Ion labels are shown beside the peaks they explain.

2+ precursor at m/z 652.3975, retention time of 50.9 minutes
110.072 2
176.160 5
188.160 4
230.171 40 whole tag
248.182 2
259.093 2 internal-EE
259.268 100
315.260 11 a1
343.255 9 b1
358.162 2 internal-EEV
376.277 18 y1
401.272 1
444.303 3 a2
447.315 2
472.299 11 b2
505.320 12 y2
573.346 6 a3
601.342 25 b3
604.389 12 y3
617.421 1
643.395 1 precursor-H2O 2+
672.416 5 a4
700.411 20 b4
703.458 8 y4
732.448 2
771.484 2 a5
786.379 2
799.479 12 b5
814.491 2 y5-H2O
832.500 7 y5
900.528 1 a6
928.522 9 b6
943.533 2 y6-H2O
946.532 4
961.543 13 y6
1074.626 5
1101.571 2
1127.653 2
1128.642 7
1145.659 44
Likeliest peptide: (tmt)-IEEVVEK(tmt)
Estimated confidence: secure, 99%
Elemental formula: C53[13C]8H104N10[15N]2O18
Calculated mass: 1302.7801 Da
Mass error: +0.3 ppm
Explained intensity: 56%
Bonds covered: 6 of 6
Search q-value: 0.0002
Protein match: ATP synthase subunit beta (atpD, P37809)
Organism: Bacillus subtilis
Observed mass: 1302.780 Da

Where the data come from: Organism: Bacillus subtilis PY79. Sample conditions: strain: PY79; material: mature spores; extract: high pH reversed-phase peptide fraction; fraction: 1. The protease here was trypsin. The measurements were made on Orbitrap Fusion.